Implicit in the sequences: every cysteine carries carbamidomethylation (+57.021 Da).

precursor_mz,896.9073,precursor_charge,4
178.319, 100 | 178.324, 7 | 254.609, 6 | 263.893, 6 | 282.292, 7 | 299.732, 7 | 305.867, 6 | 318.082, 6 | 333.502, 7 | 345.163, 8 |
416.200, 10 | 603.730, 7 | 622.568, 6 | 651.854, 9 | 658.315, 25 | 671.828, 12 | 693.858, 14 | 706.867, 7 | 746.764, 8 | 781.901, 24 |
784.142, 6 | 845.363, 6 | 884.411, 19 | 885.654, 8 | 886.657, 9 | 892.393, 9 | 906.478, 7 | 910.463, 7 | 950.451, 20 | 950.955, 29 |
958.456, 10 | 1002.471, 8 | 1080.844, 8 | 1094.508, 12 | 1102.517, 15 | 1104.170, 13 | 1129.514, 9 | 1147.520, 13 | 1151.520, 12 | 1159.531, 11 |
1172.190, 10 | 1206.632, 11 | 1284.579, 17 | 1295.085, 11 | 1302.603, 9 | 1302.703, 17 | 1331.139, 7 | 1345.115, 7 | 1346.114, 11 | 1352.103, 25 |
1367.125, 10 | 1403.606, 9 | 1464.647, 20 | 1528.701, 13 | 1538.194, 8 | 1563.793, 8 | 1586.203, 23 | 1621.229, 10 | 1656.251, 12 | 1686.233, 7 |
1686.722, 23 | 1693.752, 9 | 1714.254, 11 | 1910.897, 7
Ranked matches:
1. [+42.0106]-SERPEEPNQASDAESLLPIDEHVEEGHDAEGR	high, 90%
Modifications: acetylation on the N-terminus; Formula: C147H226N44O61; Intensity explained: 32%; Bond coverage: 9 of 31; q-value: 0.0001; Order taken from the database: S1-E2, R3-E5, E6-P7, Q9-S11, D12-S15, L16-D28, E30-G31
What each peak is: y17++ at 958.46; y21++ at 1159.53; y24++ at 1302.60; z3 at 345.16; z4 at 416.20; z17++ at 950.45; z21++ at 1151.52; z27++ at 1464.65; z30+++ at 1104.17; c5 at 658.32; c7 at 884.41; c11 at 1284.58; c15 at 1686.72; c29++ at 1621.23; c31++ at 1714.25; precursor-H2O++++ at 892.39; z17++ 13C at 950.96

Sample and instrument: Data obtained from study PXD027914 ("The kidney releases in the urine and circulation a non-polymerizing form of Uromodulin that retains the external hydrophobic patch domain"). Enzyme used for proteolysis: trypsin. Ion dissociation was performed by EThcD.